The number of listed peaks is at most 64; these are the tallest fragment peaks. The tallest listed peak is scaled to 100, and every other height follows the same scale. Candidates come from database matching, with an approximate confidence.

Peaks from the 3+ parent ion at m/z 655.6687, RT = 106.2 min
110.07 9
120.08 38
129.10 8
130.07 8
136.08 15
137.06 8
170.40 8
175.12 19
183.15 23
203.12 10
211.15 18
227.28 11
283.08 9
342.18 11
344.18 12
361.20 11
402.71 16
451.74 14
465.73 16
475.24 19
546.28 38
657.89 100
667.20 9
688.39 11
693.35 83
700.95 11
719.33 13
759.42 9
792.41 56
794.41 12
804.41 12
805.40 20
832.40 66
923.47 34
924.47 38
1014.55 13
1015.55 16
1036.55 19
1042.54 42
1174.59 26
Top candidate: DFNREGLPLMVFANWR, almost certain
Modified residues: none
Molecular formula: C90H133N25O23S
Theoretical neutral mass: 1963.9727 Da
Protein match: Acetyl-CoA carboxylase 1 (ACACA, Q13085)
Residues: 2032-2047
Organism: Homo sapiens
Measured neutral mass: 1963.984 Da
Residues the ladder does not order: D1-G6
Interpreted peaks: 120.08 imm(F); 175.12 y1; 183.15 int. LP-28; 211.15 int. LP; 342.18 int. PLM; 344.18 y2-17; 361.20 y2; 475.24 y3; 546.28 y4; 693.35 y5; 719.33 b6; 792.41 y6; 794.41 b14-17(2+); 804.41 a7; 832.40 b7; 923.47 y7; 924.47 y7+i; 1036.55 y8; 1042.54 b9

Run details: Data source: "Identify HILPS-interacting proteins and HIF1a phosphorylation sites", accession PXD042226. The biological material was derived from Homo sapiens. Experimental condition: material: RNA pull-down eluate; treatment: bait: biotinylated sense HILPS RNA. Protease: trypsin. Instrument = Q Exactive; fragmentation = HCD.